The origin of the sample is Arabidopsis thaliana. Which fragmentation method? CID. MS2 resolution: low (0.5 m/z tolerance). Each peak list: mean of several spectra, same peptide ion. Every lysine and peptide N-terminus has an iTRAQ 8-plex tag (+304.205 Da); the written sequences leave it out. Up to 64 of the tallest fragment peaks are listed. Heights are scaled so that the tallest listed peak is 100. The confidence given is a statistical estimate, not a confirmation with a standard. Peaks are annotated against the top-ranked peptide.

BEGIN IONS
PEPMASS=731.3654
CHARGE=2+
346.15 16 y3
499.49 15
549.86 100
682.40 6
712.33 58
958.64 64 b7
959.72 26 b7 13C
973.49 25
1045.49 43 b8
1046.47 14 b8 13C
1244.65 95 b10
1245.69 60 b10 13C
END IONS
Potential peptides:
  ANPNADASAQQA, fairly high, 90%
Molecular formula: C52[13C]7H96N19[15N]O23 | Theoretical neutral mass: 1460.7162 Da | Explained intensity: 61% | Backbone bonds with an ion: 4 of 11 | Protein: GDSL esterase/lipase ESM1 (ESM1, Q9LJG3) | Position in protein: 170-181